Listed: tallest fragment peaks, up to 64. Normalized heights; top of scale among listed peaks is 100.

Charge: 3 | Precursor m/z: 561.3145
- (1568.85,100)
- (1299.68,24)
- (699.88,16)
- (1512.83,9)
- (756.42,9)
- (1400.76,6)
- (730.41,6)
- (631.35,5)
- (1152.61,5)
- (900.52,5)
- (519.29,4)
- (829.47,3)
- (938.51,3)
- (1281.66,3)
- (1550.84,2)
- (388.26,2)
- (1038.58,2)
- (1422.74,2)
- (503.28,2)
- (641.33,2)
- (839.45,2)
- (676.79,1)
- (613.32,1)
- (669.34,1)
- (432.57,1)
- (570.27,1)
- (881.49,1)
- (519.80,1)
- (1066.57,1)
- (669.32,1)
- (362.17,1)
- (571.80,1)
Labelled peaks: {"y3 +QIK": 388.26, "y4 +D": 503.28, "y5 +Q": 631.35, "y6 +V": 730.41, "y7 +V": 829.47, "y8 +A": 900.52, "y9++ +H": 519.29, "y10 +D": 1152.61, "y11 +F": 1299.68, "y12++ +V": 699.88, "y13++ +L": 756.42, "y14 +G": 1568.85, "b13": 1422.74, "y11-H2O": 1281.66, "y11-H2O++": 641.33, "y14-H2O": 1550.84, "internal VFD": 362.17}
Possible identities:
  IGLVFDHAVVQDQIK (99%)
Mods: none | Molecular formula: C77H124N20O22 | Theoretical neutral mass: 1680.9199 Da | Precursor mass error: +1.0 ppm | Bonds covered: 13 of 14 | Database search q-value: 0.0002 | Protein match: Capsid and scaffold protein (A0A6M4B771) | Measured neutral mass: 1680.922 Da

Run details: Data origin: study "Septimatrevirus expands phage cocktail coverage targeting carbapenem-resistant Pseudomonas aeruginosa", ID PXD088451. Cleavage enzyme: trypsin. Instrument for these spectra: timsTOF HT.